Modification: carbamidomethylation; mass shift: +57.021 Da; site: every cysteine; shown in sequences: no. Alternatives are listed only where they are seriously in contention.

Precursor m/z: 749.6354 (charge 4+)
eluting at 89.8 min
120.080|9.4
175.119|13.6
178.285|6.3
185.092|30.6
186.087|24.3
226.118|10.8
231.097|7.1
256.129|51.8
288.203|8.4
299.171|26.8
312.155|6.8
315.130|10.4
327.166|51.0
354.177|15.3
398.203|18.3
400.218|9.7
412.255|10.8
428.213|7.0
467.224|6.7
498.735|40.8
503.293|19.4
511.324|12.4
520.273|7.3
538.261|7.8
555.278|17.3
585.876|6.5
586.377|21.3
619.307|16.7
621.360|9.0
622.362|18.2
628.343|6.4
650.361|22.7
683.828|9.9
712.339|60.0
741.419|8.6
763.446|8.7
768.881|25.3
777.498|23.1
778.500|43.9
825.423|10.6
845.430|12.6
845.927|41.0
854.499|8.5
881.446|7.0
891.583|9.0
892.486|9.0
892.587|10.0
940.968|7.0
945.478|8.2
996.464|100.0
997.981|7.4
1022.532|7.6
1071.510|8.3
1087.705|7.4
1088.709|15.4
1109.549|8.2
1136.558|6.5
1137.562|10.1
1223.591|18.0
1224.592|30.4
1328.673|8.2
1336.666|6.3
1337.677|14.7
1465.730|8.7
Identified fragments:
y1 175.119
y4 520.273
y8 996.464
y8++ 498.735
y9 1109.549
y9++ 555.278
y11++ 619.307
y12++ 683.828
y13++ 712.339
y14++ 768.881
y15++ 825.423
y18++ 997.981
y19++ 1071.510
b2 186.087
b3 299.171
b4 412.255
b5 511.324
b7 741.419
b8 854.499
b12-H2O 1328.673
internal PS 185.092
internal TE 231.097
internal GEGA 315.130
immonium F 120.080
Likeliest peptide: ANILVTELFDTELIGEGALPSYEHAHR
How sure: 99%
Alternative assignments: none
Mods: none; Theoretical neutral mass: 2994.5087 Da; Cleavages seen: 16 of 26; Protein match: Protein arginine N-methyltransferase 7 (PRMT7, Q9NVM4); Position in protein: 138-164; Organism: Homo sapiens; Observed mass: 2994.512 Da

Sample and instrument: Derived from Homo sapiens. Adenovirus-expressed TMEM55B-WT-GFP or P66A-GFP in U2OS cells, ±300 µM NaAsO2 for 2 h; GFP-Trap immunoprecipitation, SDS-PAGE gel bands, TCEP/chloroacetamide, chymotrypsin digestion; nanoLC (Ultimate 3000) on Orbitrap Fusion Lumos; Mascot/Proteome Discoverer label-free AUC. Conditions of this sample: strain: U2OS; material: cells; genotype: overexpression of TMEM55B-GFP; extract: GFP immunoprecipitation, gel bands. Precursors were fragmented using HCD; instrument: Orbitrap Fusion Lumos.